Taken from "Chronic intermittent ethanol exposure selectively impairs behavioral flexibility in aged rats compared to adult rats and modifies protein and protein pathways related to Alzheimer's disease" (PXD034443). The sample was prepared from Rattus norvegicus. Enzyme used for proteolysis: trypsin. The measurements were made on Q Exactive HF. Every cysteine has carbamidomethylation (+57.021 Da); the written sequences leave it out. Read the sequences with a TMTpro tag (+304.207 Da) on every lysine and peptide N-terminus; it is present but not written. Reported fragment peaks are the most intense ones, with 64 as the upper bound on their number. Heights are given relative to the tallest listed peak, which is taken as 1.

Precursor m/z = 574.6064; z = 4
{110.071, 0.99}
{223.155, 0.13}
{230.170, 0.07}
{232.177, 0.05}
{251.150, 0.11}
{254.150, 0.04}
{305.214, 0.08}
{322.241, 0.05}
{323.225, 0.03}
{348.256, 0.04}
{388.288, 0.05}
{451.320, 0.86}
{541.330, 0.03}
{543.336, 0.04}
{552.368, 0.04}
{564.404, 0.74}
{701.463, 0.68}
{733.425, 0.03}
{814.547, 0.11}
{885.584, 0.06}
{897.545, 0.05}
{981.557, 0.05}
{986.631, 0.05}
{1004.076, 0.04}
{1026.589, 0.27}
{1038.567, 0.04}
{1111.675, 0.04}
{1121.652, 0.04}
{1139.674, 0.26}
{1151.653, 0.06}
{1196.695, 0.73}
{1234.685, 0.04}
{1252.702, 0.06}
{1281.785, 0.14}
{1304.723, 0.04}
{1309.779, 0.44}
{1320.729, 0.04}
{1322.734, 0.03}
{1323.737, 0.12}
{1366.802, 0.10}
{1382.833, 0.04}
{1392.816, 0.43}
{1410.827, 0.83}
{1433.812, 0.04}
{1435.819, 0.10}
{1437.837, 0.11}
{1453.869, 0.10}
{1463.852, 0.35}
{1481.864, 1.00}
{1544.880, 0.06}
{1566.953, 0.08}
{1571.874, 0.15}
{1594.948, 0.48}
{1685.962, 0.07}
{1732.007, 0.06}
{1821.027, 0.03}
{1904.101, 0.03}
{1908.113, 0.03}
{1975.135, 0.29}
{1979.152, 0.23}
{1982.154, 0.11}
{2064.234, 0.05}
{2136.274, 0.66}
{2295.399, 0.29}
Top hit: CKELGITALHIK, probability 0.99
Modifications: only the fixed ones
Molecular formula: C85[13C]21H182N20[15N]6O26S
Intensity explained: 75%
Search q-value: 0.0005
From protein: Small ribosomal subunit protein uS11 (Rps14, P13471)
Residues: 85-96
Taxon: Rattus norvegicus
Observed mass: 2294.396 Da
Stretches of unproven order: C1-K2
Identified fragments: 110.071 (immonium H) | 223.155 (int. LH-CO) | 251.150 (int. LH) | 305.214 (whole tag) | 451.320 (y1+) | 564.404 (y2+) | 701.463 (y3+) | 814.547 (y4+) | 885.584 (y5+) | 897.545 (b2+) | 986.631 (y6+) | 1026.589 (b3+) | 1111.675 (a4+) | 1139.674 (b4+) | 1196.695 (b5+) | 1281.785 (a6+) | 1309.779 (b6+) | 1382.833 (a7+) | 1392.816 (b7-H2O+) | 1410.827 (b7+) | 1453.869 (a8+) | 1463.852 (b8-H2O+) | 1481.864 (b8+) | 1566.953 (a9+) | 1594.948 (b9+) | 1732.007 (b10+) | 2295.399 (precursor+)